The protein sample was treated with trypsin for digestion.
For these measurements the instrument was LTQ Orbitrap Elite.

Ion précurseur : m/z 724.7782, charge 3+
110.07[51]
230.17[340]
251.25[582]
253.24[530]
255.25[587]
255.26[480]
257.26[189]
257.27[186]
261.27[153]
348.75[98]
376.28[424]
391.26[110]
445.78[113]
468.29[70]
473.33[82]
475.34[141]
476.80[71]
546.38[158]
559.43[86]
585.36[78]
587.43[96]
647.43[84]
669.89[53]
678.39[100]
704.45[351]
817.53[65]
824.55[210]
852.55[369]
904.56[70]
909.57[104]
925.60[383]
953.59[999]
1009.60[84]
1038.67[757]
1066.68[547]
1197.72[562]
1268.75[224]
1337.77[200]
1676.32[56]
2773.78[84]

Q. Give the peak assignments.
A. {"376.28": "y(1)", "475.34": "y(2)", "546.38": "y(3)", "647.43": "y(4)", "704.45": "y(5)", "817.53": "y(6)", "904.56": "y(7)", "587.43": "b(1)", "391.26": "b(3) 2+", "852.55": "b(4)", "953.59": "b(5)", "1066.68": "b(6)", "1197.72": "b(7)", "1268.75": "b(8)", "678.39": "b(9) 2+", "468.29": "b(5)-H2O 2+", "1337.77": "b(9)-H2O", "559.43": "a(1)", "824.55": "a(4)", "925.60": "a(5)", "110.07": "immonium H", "230.17": "cleaved tag"}

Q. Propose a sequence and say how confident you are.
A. [TMT6plex]-K[TMT6plex]HGATIMASLGTAVK[TMT6plex] (99%)

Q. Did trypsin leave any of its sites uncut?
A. The missed-cleavage count is 1, with no cut after K1.